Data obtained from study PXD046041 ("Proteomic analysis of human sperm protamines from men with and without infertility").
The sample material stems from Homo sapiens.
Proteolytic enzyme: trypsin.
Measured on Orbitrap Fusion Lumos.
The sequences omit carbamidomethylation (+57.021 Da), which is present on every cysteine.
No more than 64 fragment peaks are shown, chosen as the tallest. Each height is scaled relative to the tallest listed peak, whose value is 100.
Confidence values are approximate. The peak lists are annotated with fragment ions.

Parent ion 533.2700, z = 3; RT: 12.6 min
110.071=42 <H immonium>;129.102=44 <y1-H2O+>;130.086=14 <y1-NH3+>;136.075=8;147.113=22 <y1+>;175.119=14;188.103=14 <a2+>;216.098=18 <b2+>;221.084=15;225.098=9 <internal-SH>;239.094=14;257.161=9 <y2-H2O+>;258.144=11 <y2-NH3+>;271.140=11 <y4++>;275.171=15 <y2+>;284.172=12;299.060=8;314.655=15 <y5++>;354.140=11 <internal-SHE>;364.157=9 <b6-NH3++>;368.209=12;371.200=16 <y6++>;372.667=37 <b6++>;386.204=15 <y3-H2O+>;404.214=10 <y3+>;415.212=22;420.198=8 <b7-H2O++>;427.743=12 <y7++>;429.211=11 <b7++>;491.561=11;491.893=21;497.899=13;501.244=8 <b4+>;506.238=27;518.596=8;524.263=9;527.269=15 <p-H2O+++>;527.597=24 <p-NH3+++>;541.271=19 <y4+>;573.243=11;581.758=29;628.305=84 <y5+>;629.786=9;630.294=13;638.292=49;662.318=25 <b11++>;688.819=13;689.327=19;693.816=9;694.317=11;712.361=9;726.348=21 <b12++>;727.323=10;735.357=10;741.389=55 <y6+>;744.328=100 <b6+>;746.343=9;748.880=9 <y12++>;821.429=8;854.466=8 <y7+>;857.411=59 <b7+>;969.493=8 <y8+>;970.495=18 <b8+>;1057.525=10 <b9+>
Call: TNREQDLLSHEQK
Probability correct: 0.99
Competing matches: -
Calculated mass: 1596.7856 Da
Explained intensity: 67%
Source protein: Semenogelin-1 (SEMG1, P04279)
Location: 411-423
Protein's organism: Homo sapiens
Peptide ends: one end was not made by the enzyme